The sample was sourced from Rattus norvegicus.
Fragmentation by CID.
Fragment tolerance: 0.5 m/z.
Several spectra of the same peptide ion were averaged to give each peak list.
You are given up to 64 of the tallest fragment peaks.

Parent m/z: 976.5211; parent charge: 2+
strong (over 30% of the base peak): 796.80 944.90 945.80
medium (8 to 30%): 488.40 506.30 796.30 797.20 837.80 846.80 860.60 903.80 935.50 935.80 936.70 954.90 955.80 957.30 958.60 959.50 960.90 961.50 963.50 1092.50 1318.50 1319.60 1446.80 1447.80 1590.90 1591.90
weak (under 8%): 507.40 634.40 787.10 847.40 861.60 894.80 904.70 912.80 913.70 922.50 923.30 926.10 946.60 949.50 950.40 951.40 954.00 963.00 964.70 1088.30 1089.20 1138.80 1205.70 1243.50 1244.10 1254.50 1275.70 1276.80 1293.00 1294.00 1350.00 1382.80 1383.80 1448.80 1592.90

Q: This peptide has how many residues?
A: 16 residues long.

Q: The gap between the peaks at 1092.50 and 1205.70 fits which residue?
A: Spacing 113.20 -> leucine or isoleucine (L/I), residue mass 113.08.

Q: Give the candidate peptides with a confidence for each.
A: M[Oxidation]LTPAFHYDILKPYVK [99%]

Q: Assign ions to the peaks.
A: 506.30 y4+, 634.40 y5+, 860.60 y7+, 1138.80 y9+, 1275.70 y10+, 1590.90 y13+, 846.80 y14++, 1092.50 b9+, 1205.70 b10+, 1446.80 b12+, 958.60 y8-NH3+, 949.50 a8+, 488.40 y8++ or y4-H2O+, 796.30 y13++ or b7-H2O+, 507.40 y4+ M+1, 861.60 y7+ M+1, 1447.80 b12+ M+1, 1591.90 y13+ M+1

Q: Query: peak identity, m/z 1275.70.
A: You are looking at y10+ at m/z 1275.70, which corresponds to the last 10 residues (HYDILKPYVK), charge 1+.

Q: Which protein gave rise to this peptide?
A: Cytochrome P450 4A2 (Cyp4a2, P20816), residues 139 to 154 (other genes whose proteins hold it: 1).

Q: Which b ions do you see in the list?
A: b9, b10 and b12.